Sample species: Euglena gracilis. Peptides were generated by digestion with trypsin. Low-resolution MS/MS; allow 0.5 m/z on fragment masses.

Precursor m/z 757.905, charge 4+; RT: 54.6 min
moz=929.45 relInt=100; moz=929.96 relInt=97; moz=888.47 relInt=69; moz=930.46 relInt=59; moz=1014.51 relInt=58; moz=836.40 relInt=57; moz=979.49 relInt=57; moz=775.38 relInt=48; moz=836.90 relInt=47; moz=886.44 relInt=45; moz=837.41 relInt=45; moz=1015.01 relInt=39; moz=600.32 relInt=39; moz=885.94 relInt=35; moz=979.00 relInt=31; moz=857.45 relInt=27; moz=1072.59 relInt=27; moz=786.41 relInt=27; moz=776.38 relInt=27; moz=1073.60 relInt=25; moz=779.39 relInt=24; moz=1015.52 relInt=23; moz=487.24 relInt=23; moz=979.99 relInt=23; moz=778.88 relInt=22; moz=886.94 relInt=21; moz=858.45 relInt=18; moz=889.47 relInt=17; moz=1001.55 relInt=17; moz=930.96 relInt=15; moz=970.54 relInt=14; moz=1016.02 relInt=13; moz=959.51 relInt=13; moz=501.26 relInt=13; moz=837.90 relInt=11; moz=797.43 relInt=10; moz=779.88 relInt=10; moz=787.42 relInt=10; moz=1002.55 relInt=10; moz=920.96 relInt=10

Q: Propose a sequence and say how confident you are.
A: FKEIGAELLAVSVDSQFSHLAWINTPR
Probability: 99%

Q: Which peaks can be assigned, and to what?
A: 929.45 (y16(2+)) | 888.47 (b8) | 1014.51 (y18(2+)) | 836.40 (y14(2+)) | 979.49 (y17(2+)) | 775.38 (b7) | 600.32 (y5) | 885.94 (y15(2+)) | 857.45 (y7) | 1072.59 (b10) | 786.41 (y6) | 776.38 (b7 13C) | 779.39 (y13(2+)) | 487.24 (y4) | 858.45 (y7 13C) | 889.47 (b8 13C) | 1001.55 (b9) | 970.54 (y8) | 501.26 (b4-NH3 or b9(2+)) | 787.42 (y6 13C) | 1002.55 (b9 13C)

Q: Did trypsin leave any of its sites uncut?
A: Missed sites: 1, after K2.